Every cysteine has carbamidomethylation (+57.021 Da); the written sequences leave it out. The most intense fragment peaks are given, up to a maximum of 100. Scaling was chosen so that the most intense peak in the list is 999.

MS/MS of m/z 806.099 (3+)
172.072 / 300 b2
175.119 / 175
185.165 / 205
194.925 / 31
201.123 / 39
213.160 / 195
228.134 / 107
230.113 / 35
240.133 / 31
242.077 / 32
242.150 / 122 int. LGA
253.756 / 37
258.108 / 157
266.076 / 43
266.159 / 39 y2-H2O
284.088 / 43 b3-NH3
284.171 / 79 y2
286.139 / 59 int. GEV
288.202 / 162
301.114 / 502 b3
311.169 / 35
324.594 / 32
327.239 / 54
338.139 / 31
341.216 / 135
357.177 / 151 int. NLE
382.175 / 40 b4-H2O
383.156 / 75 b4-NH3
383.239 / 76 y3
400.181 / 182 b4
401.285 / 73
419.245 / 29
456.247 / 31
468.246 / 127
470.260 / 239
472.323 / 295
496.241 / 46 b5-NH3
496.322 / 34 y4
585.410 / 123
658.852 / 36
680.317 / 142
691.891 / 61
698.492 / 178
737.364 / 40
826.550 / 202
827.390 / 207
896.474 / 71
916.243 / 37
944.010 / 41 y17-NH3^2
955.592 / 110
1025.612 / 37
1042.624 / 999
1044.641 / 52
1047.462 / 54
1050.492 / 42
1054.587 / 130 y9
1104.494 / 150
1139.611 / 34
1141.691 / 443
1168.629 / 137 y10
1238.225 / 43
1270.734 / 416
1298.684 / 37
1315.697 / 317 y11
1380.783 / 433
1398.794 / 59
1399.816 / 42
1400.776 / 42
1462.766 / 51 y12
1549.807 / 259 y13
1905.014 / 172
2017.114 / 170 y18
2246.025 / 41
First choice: NGEVLLGALSFFNTNLETLVHK (confident, 99%)
Modifications: none
Calculated monoisotopic mass: 2415.2798 Da
Bonds covered: 11 of 21
Protein match: AH domain-containing protein (NEMVEDRAFT_v1g80242, A7RFY9)
Residues: 105-126
Neutral mass: 2415.275 Da
Stretches of unproven order: N1-G2, L5-L9, T14-T18, H21-K22

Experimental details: Taxonomy: Nematostella vectensis. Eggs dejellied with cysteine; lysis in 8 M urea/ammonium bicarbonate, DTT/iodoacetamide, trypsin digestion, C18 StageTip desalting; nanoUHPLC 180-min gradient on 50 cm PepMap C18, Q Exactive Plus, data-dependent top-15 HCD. Digestion protease: trypsin. Fragments with a clear isotope pattern were recalculated as singly charged ions.